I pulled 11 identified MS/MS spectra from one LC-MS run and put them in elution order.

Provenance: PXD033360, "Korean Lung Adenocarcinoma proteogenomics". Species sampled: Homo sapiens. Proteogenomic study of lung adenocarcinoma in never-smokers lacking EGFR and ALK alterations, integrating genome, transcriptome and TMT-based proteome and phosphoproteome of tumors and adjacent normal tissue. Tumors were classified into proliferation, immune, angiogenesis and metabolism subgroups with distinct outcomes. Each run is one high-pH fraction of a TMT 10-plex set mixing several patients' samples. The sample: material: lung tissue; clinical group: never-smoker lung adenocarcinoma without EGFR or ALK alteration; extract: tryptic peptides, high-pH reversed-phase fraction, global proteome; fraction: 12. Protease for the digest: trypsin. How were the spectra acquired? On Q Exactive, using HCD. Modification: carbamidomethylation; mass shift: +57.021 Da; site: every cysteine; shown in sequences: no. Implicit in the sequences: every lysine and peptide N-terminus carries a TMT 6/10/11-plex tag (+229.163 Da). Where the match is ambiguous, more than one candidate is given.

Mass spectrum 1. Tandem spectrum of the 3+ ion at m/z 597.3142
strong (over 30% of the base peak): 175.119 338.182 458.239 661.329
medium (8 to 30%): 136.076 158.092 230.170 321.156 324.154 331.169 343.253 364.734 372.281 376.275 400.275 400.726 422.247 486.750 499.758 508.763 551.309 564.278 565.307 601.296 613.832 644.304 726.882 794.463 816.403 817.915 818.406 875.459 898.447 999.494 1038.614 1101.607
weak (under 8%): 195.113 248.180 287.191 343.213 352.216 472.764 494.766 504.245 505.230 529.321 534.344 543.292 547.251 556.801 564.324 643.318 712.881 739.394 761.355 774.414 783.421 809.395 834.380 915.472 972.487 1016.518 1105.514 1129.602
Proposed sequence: LGERDDTIPPEYR (almost certain, 99%)
Peak labels:
  136.076 imm Y
  158.092 y1-NH3
  175.119 y1
  195.113 int. PP
  230.170 tag ion
  321.156 y2-NH3
  324.154 int. PPE
  331.169 y5++
  338.182 y2
  343.213 b4++
  343.253 b1
  372.281 a2
  400.275 b2
  400.726 b5++
  458.239 b6++
  499.758 b7-H2O++
  508.763 b7++
  529.321 b3
  547.251 y4-NH3
  564.278 y4
  565.307 b8++
  613.832 b9++
  643.318 y5-H2O
  644.304 y5-NH3
  661.329 y5
  726.882 b11++
  774.414 y6
  783.421 b5-NH3
  875.459 y7
  898.447 b6-NH3
  915.472 b6
  999.494 b7-NH3
  1016.518 b7
  1101.607 a8
  1105.514 y9
  1129.602 b8

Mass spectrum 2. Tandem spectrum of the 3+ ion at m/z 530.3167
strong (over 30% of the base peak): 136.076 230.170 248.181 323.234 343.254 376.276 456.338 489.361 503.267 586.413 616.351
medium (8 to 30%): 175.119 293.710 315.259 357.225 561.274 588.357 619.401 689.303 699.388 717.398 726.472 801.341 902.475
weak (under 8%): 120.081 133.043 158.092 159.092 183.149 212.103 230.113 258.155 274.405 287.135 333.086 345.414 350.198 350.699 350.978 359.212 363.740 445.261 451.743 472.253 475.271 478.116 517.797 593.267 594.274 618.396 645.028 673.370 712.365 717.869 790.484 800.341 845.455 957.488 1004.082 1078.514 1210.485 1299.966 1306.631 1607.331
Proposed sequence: EGSITQGTPLK (almost certain, 99%)
Peak labels:
  212.103 int. TQ-H2O
  230.113 int. TQ
  230.170 tag ion
  287.135 int. TQG
  293.710 y3++
  359.212 b1
  363.740 y5-H2O++
  376.276 y1
  475.271 a3
  489.361 y2
  503.267 b3
  586.413 y3
  588.357 a4
  616.351 b4
  699.388 b5-H2O
  717.398 b5
  726.472 y5-H2O
  845.455 b6
  902.475 b7

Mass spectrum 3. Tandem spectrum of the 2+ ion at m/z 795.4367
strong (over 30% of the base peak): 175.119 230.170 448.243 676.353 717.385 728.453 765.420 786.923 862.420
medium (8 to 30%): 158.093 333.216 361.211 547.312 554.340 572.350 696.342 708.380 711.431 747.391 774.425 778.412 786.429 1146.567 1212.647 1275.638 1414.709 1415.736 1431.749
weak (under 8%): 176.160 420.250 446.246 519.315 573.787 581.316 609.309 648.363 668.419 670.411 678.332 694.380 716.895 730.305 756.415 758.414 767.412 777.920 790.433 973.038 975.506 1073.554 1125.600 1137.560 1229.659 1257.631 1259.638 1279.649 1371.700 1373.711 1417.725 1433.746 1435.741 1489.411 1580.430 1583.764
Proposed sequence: MSVEADINGLRR (almost certain, 99%)
Peak labels:
  158.093 y1-NH3
  175.119 y1
  230.170 tag ion
  333.216 a1
  361.211 b1
  420.250 a2
  448.243 b2
  519.315 a3
  547.312 b3
  648.363 a4
  676.353 b4
  708.380 b11++
  711.431 y6-NH3
  728.453 y6
  747.391 b5
  786.429 p-H2O++
  786.923 p-NH3++
  862.420 b6
  975.506 b7
  1125.600 y10-NH3
  1146.567 b9
  1229.659 y11

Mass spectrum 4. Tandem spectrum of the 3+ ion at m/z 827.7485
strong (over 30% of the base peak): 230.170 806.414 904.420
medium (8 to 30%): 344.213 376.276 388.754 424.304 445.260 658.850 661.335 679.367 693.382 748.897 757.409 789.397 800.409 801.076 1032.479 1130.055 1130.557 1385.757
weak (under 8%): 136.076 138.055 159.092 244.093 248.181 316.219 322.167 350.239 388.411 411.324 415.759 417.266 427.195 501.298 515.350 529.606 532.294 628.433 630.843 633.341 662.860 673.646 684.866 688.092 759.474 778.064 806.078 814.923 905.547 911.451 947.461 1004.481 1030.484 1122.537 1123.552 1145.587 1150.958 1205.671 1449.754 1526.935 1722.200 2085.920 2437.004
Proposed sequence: NTSEQDQPM[Oxidation]GGWEMIRK (almost certain, 99%)
Peak labels:
  159.092 imm W
  230.170 tag ion
  316.219 a1
  344.213 b1
  376.276 y1
  388.754 y4++
  417.266 a2
  445.260 b2
  515.350 y2-NH3
  532.294 b3
  628.433 y3-NH3
  633.341 a4
  661.335 b4
  759.474 y4-NH3
  789.397 b5
  806.414 p-CH4SO+++
  904.420 b6
  905.547 y5
  1004.481 a7
  1032.479 b7
  1205.671 y8
  1385.757 y10-CH4SO
  1449.754 y10

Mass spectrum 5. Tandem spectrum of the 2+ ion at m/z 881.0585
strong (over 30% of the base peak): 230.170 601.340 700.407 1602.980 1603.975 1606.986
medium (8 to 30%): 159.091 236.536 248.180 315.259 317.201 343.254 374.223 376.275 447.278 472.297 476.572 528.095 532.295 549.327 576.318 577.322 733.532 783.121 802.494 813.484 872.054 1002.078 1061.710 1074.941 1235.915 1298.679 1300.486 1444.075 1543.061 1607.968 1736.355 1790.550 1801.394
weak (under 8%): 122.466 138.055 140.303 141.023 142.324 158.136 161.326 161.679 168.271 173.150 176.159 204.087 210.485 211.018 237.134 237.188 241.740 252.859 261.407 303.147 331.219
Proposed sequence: LEEVLTNKK (almost certain, 99%)
Peak labels:
  230.170 tag ion
  315.259 a1
  343.254 b1
  376.275 y1
  472.297 b2
  601.340 b3
  700.407 b4
  733.532 y2
  813.484 b5
  872.054 p-H2O++
  1061.710 y5

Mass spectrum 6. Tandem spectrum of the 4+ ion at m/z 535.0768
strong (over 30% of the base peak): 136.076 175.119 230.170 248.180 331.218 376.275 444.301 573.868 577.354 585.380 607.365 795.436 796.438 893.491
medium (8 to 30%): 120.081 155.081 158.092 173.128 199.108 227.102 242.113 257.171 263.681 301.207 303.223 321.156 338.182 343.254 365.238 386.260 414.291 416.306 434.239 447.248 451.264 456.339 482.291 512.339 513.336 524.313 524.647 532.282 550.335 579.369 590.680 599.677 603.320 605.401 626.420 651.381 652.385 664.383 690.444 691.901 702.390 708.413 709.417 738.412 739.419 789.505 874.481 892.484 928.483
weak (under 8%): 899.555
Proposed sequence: LLELGPKPEVAQQTR (highly likely, 90%)
Peak labels:
  158.092 y1-NH3
  175.119 y1
  230.170 tag ion
  343.254 b1
  456.339 b2
  532.282 y4
  585.380 b3
  603.320 y5
  605.401 b7++
  691.901 y10++
  702.390 y6
  928.483 y8
Probably co-isolated: TIYTPGSTVLYR [z=3] - y2 338.182, b2 444.301, y3 451.264, y4 550.335, b3 607.365, y5 651.381, b4 708.413, y6 738.412, y7 795.436, y8 892.484

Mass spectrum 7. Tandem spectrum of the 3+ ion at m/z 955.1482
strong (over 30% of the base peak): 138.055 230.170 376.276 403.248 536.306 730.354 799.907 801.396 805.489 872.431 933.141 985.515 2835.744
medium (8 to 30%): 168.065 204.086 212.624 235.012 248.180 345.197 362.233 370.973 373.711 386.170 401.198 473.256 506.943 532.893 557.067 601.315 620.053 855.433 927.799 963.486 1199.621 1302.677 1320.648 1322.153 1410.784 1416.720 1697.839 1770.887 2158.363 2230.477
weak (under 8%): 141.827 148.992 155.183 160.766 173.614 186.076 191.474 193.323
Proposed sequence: DQQEAALVDMVNDGVEDLRCK (almost certain, 99%)
Peak labels:
  230.170 tag ion
  345.197 b1
  376.276 y1
  386.170 int. QQE
  403.248 y4++
  473.256 b2
  536.306 y2
  601.315 b3
  730.354 b4
  801.396 b5
  805.489 y4
  872.431 b6
  985.515 b7
  1199.621 b9
  1302.677 y9-H2O
  1416.720 y10-H2O

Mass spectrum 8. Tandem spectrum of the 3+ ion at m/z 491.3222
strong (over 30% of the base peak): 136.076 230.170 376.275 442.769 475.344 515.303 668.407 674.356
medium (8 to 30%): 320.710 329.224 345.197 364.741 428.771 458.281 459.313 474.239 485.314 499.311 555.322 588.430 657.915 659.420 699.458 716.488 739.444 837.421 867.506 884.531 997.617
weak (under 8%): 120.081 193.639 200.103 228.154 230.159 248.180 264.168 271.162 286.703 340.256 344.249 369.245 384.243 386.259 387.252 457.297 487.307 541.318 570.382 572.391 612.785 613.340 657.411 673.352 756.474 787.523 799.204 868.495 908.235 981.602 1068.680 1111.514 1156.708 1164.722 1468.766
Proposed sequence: RWLAQLVK (almost certain, 99%)
Peak labels:
  193.639 b1++
  230.170 tag ion
  376.275 y1
  442.769 b5++
  475.344 y2
  485.314 p-H2O+++
  499.311 b6++
  555.322 b2-NH3
  588.430 y3
  668.407 b3-NH3
  699.458 y4-NH3
  716.488 y4
  739.444 b4-NH3
  756.474 b4
  787.523 y5
  867.506 b5-NH3
  884.531 b5
  997.617 b6

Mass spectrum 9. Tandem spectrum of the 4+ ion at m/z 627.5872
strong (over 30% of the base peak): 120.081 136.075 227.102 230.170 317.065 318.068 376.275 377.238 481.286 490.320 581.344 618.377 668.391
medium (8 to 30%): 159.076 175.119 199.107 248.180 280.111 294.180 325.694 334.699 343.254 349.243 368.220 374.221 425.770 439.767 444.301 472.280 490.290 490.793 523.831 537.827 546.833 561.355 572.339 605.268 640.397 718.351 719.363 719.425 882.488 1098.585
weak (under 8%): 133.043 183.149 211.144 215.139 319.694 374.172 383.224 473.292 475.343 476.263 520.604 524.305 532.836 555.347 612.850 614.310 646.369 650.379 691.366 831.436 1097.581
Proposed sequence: ITHSPLTICFPEYTGANK (almost certain, 99%)
Peak labels:
  120.081 imm F
  133.043 imm C(cam)
  136.075 imm Y
  159.076 int. TG
  183.149 int. PL-CO
  199.107 int. PE-CO
  211.144 int. PL
  215.139 int. LT
  227.102 int. PE
  230.170 tag ion
  325.694 b4-H2O++
  334.699 b4++
  343.254 b1
  374.172 int. FPE
  374.221 b5-H2O++
  376.275 y1
  383.224 b5++
  439.767 b6++
  444.301 b2
  473.292 y2-NH3
  481.286 b7-H2O++
  490.290 b7++
  490.320 y2
  490.793 b7++ 13C
  537.827 b8-H2O++
  546.833 b8++
  561.355 y3
  618.377 y4
  640.397 a4
  650.379 b4-H2O
  668.391 b4
  719.425 y5
  882.488 y6

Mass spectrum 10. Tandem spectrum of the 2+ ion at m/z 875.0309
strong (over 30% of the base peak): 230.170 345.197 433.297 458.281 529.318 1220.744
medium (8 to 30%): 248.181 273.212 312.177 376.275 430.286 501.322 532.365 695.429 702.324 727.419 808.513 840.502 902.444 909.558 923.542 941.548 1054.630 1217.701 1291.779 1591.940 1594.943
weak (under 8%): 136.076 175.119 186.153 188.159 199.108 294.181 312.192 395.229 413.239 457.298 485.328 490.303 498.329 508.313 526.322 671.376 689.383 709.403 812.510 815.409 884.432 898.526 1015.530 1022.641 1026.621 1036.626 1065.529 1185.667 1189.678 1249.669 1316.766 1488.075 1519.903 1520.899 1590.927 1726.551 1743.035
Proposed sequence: DIAPTLTLYVGK (almost certain, 99%)
Peak labels:
  136.076 imm Y
  199.108 int. PT
  230.170 tag ion
  294.181 int. PTL-H2O
  312.192 int. PTL
  345.197 b1
  376.275 y1
  413.239 int. PTLT
  430.286 a2
  433.297 y2
  458.281 b2
  501.322 a3
  526.322 int. PTLTL
  529.318 b3
  532.365 y3
  689.383 int. PTLTLY
  695.429 y4
  709.403 b5-H2O
  727.419 b5
  808.513 y5
  812.510 a6
  840.502 b6
  909.558 y6
  923.542 b7-H2O
  941.548 b7
  1022.641 y7
  1036.626 b8-H2O
  1054.630 b8
  1217.701 b9
  1220.744 y9
  1291.779 y10
  1316.766 b10

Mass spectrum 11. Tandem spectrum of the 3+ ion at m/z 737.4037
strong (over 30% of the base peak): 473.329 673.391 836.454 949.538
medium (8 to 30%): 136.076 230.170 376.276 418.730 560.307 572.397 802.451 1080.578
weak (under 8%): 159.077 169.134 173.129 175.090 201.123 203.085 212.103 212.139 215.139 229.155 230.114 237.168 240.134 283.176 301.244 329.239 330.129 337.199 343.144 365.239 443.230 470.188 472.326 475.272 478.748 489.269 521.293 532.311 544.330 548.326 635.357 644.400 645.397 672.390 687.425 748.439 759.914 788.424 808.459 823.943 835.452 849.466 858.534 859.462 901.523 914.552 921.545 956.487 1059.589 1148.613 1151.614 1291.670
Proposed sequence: VCALYIMAGTVDDVPK (almost certain, 99%)
Peak labels:
  136.076 imm Y
  159.077 int. GT
  173.129 int. TV-CO
  175.090 int. MA-CO
  201.123 int. TV
  203.085 int. MA
  212.103 int. AGT-H2O
  230.114 int. AGT
  230.170 tag ion
  237.168 y2++
  301.244 a1
  329.239 b1
  330.129 int. VDD
  376.276 y1
  473.329 y2
  489.269 b2
  521.293 y8-H2O++
  532.311 a3
  560.307 b3
  572.397 y3
  645.397 a4
  673.391 b4
  687.425 y4
  802.451 y5
  808.459 a5
  836.454 b5
  901.523 y6
  921.545 a6
  949.538 b6
  1059.589 y8
  1080.578 b7
  1151.614 b8
  1291.670 b10-H2O